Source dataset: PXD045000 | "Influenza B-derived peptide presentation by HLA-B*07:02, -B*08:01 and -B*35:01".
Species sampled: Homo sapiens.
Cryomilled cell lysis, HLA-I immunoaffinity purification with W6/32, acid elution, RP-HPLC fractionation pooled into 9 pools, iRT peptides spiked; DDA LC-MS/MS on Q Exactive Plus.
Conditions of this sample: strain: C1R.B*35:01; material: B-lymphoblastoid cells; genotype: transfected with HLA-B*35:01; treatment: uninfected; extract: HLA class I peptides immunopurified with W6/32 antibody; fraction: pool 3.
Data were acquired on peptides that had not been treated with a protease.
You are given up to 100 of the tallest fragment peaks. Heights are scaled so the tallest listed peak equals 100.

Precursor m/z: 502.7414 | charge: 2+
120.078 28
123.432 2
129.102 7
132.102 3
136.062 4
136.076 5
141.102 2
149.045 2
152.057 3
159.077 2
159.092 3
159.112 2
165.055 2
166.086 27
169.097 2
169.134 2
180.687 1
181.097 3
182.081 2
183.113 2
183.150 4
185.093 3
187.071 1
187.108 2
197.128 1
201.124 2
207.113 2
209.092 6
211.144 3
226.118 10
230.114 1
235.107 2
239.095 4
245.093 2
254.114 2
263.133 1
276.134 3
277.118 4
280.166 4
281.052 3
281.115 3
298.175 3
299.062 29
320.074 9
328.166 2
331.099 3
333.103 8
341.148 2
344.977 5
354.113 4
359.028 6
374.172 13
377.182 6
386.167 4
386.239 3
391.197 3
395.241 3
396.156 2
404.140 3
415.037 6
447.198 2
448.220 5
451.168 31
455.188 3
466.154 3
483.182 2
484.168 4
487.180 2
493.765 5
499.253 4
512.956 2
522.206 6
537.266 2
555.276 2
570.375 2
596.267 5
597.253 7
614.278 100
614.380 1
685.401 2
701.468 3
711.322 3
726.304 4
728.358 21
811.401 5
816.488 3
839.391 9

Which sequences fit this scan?
IPSSNDPQF
Confidence in the match: near certain, 99%

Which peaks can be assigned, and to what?
y1 at 166.086 | a2 at 183.150 | b2 at 211.144 | y2-H2O at 276.134 | y2-NH3 at 277.118 | b3-H2O at 280.166 | b3 at 298.175 | internal DPQ at 341.148 | y3-NH3 at 374.172 | internal PSSN at 386.167 | y3 at 391.197 | internal SSND at 404.140 | internal NDPQ at 455.188 | b5 at 499.253 | b6-H2O at 596.267 | b6-NH3 at 597.253 | b6 at 614.278 | b8 at 839.391

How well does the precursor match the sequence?
The error is +7.1 ppm relative to the theoretical m/z of 502.7378.

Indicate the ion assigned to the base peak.
The ion observed at m/z 614.278 is b6. It represents the first 6 residues (IPSSND), charge 1+.

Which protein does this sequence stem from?
Protein fantom (RPGRIP1L, Q68CZ1), residues 830 to 838.